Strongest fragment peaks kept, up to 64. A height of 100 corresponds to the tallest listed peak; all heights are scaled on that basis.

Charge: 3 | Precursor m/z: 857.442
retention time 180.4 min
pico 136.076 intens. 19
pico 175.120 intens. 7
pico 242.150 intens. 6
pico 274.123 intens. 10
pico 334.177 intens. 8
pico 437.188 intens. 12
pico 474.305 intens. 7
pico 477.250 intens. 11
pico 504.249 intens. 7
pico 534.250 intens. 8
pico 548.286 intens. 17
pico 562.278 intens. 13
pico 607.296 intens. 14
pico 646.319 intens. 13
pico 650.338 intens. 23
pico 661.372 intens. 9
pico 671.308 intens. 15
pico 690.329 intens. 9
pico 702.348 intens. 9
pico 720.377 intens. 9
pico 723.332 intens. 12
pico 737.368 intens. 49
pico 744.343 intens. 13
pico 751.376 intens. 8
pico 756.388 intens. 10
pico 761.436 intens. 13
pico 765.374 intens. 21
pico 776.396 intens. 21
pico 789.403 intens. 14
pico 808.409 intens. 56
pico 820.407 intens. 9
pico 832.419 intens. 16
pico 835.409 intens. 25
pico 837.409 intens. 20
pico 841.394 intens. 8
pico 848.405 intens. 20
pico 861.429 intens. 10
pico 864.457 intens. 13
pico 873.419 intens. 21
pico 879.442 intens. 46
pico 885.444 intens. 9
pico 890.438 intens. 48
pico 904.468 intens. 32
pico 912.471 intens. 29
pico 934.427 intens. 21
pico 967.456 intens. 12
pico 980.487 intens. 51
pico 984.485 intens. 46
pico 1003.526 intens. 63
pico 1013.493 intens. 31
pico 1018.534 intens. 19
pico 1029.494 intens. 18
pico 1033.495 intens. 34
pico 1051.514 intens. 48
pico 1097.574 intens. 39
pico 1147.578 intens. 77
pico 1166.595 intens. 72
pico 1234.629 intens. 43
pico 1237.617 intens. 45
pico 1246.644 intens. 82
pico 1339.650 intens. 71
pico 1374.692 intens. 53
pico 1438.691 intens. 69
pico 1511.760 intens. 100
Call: GLYANDIAQIHQVEEQGMVVTVR
Certainty: 90%
Other contenders: -
Molecular formula: C111H180N32O36S; Monoisotopic mass: 2569.2959 Da; Matched intensity: 25%; Cleavages seen: 10 of 22; Order taken from the database: G1-Y3, A4-I7, A8-I10, E15-Q16, G17-V19, V20-V22
Fragment ions:
pico 136.076 intens. 19 [immonium Y]
pico 175.120 intens. 7 [y1]
pico 242.150 intens. 6 [?]
pico 274.123 intens. 10 [?]
pico 334.177 intens. 8 [b3]
pico 437.188 intens. 12 [?]
pico 474.305 intens. 7 [y4]
pico 477.250 intens. 11 [?]
pico 504.249 intens. 7 [?]
pico 534.250 intens. 8 [?]
pico 548.286 intens. 17 [?]
pico 562.278 intens. 13 [?]
pico 607.296 intens. 14 [?]
pico 646.319 intens. 13 [?]
pico 650.338 intens. 23 [?]
pico 661.372 intens. 9 [?]
pico 671.308 intens. 15 [?]
pico 690.329 intens. 9 [?]
pico 702.348 intens. 9 [?]
pico 720.377 intens. 9 [?]
pico 723.332 intens. 12 [?]
pico 737.368 intens. 49 [?]
pico 744.343 intens. 13 [?]
pico 751.376 intens. 8 [?]
pico 756.388 intens. 10 [y13++]
pico 761.436 intens. 13 [y7]
pico 765.374 intens. 21 [?]
pico 776.396 intens. 21 [?]
pico 789.403 intens. 14 [?]
pico 808.409 intens. 56 [?]
pico 820.407 intens. 9 [?]
pico 832.419 intens. 16 [b15-H2O++]
pico 835.409 intens. 25 [?]
pico 837.409 intens. 20 [?]
pico 841.394 intens. 8 [?]
pico 848.405 intens. 20 [?]
pico 861.429 intens. 10 [?]
pico 864.457 intens. 13 [?]
pico 873.419 intens. 21 [?]
pico 879.442 intens. 46 [?]
pico 885.444 intens. 9 [?]
pico 890.438 intens. 48 [?]
pico 904.468 intens. 32 [?]
pico 912.471 intens. 29 [y16++]
pico 934.427 intens. 21 [?]
pico 967.456 intens. 12 [?]
pico 980.487 intens. 51 [?]
pico 984.485 intens. 46 [?]
pico 1003.526 intens. 63 [?]
pico 1013.493 intens. 31 [?]
pico 1018.534 intens. 19 [y9]
pico 1029.494 intens. 18 [?]
pico 1033.495 intens. 34 [?]
pico 1051.514 intens. 48 [?]
pico 1097.574 intens. 39 [?]
pico 1147.578 intens. 77 [y10]
pico 1166.595 intens. 72 [?]
pico 1234.629 intens. 43 [?]
pico 1237.617 intens. 45 [?]
pico 1246.644 intens. 82 [y11]
pico 1339.650 intens. 71 [?]
pico 1374.692 intens. 53 [y12]
pico 1438.691 intens. 69 [?]
pico 1511.760 intens. 100 [y13]
Probably co-isolated: LC[Carbamidomethyl]YVALDFEQEM[Oxidation]ATAASSSSLEK/3 at m/z 856.06, with b2 274.12, b3 437.19, y6 650.34, b6 720.38, y7 737.37, y8 808.41, y9 879.44, y10 980.49

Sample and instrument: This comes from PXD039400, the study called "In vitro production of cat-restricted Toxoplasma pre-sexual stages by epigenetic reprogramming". The study covers Homo sapiens and Toxoplasma gondii RH. Proteins were subjected to digestion with trypsin. Instrument of acquisition: Q Exactive HF.